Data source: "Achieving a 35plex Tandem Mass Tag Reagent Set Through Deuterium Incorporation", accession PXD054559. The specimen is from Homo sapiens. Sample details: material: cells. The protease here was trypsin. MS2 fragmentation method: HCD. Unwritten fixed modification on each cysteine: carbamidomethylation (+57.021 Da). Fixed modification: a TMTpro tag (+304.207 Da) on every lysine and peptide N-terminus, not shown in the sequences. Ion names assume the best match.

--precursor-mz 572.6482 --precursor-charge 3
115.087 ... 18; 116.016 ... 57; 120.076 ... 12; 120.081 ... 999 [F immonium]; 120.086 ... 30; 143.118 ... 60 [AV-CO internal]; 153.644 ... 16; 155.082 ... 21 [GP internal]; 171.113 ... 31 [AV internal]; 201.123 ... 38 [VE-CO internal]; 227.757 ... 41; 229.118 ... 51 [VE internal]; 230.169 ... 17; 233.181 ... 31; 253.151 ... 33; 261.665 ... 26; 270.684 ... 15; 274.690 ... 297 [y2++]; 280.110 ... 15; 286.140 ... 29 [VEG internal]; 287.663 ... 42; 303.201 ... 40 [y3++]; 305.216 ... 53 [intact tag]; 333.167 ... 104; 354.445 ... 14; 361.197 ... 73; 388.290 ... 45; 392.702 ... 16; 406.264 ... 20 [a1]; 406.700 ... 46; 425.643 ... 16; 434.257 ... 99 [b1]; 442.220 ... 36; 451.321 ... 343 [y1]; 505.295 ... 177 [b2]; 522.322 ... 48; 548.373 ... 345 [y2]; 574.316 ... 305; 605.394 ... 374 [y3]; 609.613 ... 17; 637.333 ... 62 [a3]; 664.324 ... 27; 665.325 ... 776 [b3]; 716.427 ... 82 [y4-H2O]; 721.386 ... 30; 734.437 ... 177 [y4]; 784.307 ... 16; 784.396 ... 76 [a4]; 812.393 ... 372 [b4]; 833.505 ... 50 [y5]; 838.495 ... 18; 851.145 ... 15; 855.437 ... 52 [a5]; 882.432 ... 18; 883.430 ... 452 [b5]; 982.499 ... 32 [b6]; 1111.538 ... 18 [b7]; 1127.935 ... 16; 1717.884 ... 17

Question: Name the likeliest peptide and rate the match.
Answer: EACFAVEGPK (99%)

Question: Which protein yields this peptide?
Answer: Albumin (ALB, P02769, Bos taurus), residues 588 to 597.

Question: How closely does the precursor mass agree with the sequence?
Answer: Expected m/z 572.6476; deviation +1.1 ppm.

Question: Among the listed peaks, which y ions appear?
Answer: y1, y2, y3, y4 and y5.

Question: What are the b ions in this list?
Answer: b1, b2, b3, b4, b5, b6 and b7.